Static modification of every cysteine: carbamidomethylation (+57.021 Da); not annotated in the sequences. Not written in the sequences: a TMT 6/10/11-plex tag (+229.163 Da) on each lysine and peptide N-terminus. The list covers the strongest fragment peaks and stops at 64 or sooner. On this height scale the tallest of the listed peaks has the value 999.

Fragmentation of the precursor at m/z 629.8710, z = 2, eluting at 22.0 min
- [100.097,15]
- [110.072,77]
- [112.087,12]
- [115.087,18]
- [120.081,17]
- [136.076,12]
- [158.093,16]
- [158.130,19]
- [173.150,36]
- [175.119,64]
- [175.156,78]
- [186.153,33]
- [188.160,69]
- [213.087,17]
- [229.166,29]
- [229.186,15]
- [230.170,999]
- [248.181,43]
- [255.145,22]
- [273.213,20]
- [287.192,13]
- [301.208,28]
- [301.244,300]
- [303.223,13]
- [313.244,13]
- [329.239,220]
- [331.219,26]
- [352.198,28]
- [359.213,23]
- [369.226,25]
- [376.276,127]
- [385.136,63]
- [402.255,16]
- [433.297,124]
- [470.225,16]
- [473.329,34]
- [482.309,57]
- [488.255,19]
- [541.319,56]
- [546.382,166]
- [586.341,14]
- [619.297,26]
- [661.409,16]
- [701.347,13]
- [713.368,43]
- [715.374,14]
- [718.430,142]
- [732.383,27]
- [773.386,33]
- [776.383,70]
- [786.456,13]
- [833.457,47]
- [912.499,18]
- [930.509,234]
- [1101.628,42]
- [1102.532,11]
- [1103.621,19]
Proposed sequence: VPDGDLGK [0.99]
Modified residues: only the fixed ones | Elemental formula: C50[13C]8H97N11[15N]2O17 | Error: -4.8 ppm | Share of listed intensity explained: 68% | Backbone bonds with an ion: 7 of 7 | Protein match: Eukaryotic translation initiation factor 5A-1 (eif5a, Q6NX89) | Precursor neutral mass: 1257.727 Da | Stretches of unproven order: none
Interpreted peaks:
| m/z | ion |
|---|---|
| 376.276 | y1 |
| 433.297 | y2 |
| 546.382 | y3 |
| 661.409 | y4 |
| 718.430 | y5 |
| 833.457 | y6 |
| 930.509 | y7 |
| 329.239 | b1 |
| 541.319 | b3 |
| 713.368 | b5 |
| 912.499 | y7-18 |
| 301.244 | a1 |
| 385.136 | PDGD internal |
| 230.170 | whole tag |

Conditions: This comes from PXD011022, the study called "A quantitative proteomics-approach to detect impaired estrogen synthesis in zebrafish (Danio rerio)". Biological source: Danio rerio. Protease for the digest: trypsin. The instrument used was Q Exactive.